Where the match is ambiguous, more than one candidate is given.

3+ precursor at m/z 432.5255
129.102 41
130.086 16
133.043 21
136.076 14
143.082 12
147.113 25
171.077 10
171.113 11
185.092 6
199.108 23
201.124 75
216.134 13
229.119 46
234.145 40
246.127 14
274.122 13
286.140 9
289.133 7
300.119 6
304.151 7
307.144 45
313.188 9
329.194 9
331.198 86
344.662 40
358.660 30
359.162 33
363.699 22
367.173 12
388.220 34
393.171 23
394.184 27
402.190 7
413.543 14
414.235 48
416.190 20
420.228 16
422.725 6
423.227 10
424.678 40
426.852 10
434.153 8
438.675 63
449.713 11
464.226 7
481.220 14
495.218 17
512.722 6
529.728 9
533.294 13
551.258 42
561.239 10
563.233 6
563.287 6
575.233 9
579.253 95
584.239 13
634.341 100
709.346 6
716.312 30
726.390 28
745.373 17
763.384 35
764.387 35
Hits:
- DRGSYHC[+57.0215]IC[+57.0215]K	99%
Modified residues: carbamidomethylation on C7 and carbamidomethylation on C9 | Intensity explained: 39% | Bonds covered: 8 of 9 | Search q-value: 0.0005 | Protein match: Fibrillin-1 (FBN1, P35555) | Species: Homo sapiens | Cleavage: one end was not made by the enzyme | Order not shown by the fragments: G3-S4
Peak labels:
ion	m/z
y1	147.113
y2	307.144
y3	420.228
y5^2	359.162
y8^2	512.722
y9^3	394.184
b4	416.190
b5	579.253
b6	716.312
b6^2	358.660
b7^2	438.675
b8^2	495.218
b9^2	575.233
y1-H2O	129.102
y1-NH3	130.086
y2-H2O	289.133
y4-NH3	563.233
b5-H2O	561.239
a5	551.258
precursor-NH3^3	426.852
int C[+57.0215]IC[+57.0215]	434.153
int RGSY	464.226
imm. C(cam)	133.043
imm. Y	136.076

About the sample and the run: Sample: Homo sapiens. The sample was digested using trypsin. MS/MS on Orbitrap Fusion Lumos, fragmentation by HCD.